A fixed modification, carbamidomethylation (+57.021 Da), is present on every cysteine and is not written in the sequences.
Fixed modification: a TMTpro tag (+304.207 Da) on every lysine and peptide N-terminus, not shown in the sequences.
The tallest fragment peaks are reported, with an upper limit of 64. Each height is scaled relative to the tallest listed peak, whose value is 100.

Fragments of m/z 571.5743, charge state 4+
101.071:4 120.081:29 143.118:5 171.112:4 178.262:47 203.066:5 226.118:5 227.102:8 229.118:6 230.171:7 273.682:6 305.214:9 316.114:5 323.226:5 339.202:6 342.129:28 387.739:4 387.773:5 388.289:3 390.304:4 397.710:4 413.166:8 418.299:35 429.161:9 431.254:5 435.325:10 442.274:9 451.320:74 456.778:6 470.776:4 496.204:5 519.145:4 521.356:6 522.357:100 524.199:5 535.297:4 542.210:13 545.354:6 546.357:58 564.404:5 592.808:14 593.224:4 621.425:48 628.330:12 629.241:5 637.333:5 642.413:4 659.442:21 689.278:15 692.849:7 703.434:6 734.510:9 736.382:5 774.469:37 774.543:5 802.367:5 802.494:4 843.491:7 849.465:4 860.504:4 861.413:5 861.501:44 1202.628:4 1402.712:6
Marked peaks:
101.071,Imm-Q
120.081,Imm-F
143.118,int(VA-28)
171.112,int(VA)
203.066,int(DS)
227.102,int(PE)
229.118,int(LD)
305.214,whole tag
316.114,int(EDA)
342.129,int(PED)
390.304,a1
413.166,int(PEDA)
418.299,b1
429.161,int(DSPE)
451.320,y1
522.357,y2
542.210,int(PEDAE)
546.357,b2
621.425,y3
642.413,b3-17
659.442,b3
689.278,int(PEDAEF)
734.510,y4
774.469,b4
843.491,b5-18
861.501,b5
1202.628,b8
1402.712,b10
Peptide call: LQLDSPEDAEFIVAK, confident
PTMs: only the fixed ones | Chemical formula: C91[13C]14H169N19[15N]4O32 | Monoisotopic mass: 2282.2655 Da | Precursor error: +1.1 ppm | Backbone bonds with an ion: 11 of 14 | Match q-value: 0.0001 | Organism: Mus musculus | Observed mass: 2282.268 Da | Residues whose order the peaks leave open: P6-D8, A9-E10

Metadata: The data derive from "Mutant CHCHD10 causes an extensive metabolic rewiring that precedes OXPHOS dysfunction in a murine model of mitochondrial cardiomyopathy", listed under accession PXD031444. Sample: Mus musculus. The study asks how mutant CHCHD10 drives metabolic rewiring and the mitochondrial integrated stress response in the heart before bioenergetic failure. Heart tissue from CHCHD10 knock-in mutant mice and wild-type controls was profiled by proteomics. The peptides result from digestion with trypsin. The measurements used Orbitrap Fusion Lumos as the mass spectrometer and HCD for fragmentation.